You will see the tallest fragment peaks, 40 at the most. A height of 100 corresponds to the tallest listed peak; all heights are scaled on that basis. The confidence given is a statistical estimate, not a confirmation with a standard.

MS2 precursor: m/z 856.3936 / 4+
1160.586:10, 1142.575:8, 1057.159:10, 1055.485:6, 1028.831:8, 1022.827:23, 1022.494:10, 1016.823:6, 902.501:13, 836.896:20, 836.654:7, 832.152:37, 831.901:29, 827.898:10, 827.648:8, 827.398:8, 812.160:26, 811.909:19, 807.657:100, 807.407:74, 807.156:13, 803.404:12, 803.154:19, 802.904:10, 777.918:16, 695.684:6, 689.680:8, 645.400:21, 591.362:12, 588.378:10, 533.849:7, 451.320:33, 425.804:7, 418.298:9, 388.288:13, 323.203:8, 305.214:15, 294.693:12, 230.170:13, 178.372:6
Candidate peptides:
1) (+304.21)-LK(+304.21)FS(+79.97)DEEDGRDS(+79.97)DEEGAEGHK(+304.21), 0.99
Mods: a TMTpro tag on the N-terminus, a TMTpro tag on K2, phosphorylation on S4, phosphorylation on S12 and a TMTpro tag on K21
Calculated mass: 3421.5534 Da
Precursor error: -2.4 ppm
Protein: Protein PRRC2A (Prrc2a, Q7TSC1)
Organism: Mus musculus
Measured neutral mass: 3421.545 Da
Ions assigned: 451.320: y(1) | 588.378: y(2) | 294.693: y(2)^2 | 645.400: y(3) | 323.203: y(3)^2 | 902.501: y(6) | 1160.586: y(8) | 418.298: b(1) | 425.804: b(2)^2 | 1142.575: y(8)-H2O | 836.896: y(13)-H3PO4^2 | 533.849: b(4)-H3PO4^2 | 591.362: b(5)-H3PO4^2 | 777.918: b(8)-H3PO4^2 | 831.901: precursor-H3PO4^4 | 305.214: cleaved tag | 832.152: precursor-H3PO4^4 iso1

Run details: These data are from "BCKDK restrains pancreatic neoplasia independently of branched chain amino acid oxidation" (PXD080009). Sampled organism(s): Mus musculus. Sample details: material: pancreas tissue; extract: phosphopeptide enrichment (Fe-NTA). Digestion enzyme: trypsin. Fragmentation was carried out by HCD, with Orbitrap Fusion Lumos as the instrument.